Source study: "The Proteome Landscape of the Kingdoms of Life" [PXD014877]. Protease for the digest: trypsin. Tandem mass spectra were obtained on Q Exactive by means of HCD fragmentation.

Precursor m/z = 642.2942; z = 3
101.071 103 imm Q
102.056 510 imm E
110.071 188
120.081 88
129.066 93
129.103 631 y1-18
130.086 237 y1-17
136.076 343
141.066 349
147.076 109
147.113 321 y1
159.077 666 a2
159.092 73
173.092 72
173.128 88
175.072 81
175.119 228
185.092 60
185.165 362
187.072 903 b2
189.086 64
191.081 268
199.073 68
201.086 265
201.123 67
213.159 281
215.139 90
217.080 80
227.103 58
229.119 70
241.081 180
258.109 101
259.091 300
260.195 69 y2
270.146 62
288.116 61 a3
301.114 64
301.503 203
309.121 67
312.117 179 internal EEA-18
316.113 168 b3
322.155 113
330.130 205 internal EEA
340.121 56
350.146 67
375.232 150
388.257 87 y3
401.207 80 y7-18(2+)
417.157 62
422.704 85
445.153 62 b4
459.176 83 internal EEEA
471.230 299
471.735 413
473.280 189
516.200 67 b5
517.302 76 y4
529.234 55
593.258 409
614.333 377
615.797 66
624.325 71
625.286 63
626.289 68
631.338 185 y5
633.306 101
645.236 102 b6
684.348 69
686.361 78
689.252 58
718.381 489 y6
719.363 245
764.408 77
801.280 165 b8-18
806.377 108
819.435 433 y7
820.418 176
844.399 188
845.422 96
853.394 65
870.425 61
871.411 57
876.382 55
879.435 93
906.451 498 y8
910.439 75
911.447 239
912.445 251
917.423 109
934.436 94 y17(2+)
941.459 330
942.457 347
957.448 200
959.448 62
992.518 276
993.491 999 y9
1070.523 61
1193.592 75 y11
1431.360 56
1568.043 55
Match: GEEEAESSISSTSNEQLK
Match confidence: 99%
Chemical formula: C76H125N21O37
Monoisotopic mass: 1923.8545 Da
Mass error: +3.2 ppm
Explained intensity: 42%
Cleavages seen: 16 of 17
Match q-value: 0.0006
Residues whose order the peaks leave open: S8-I9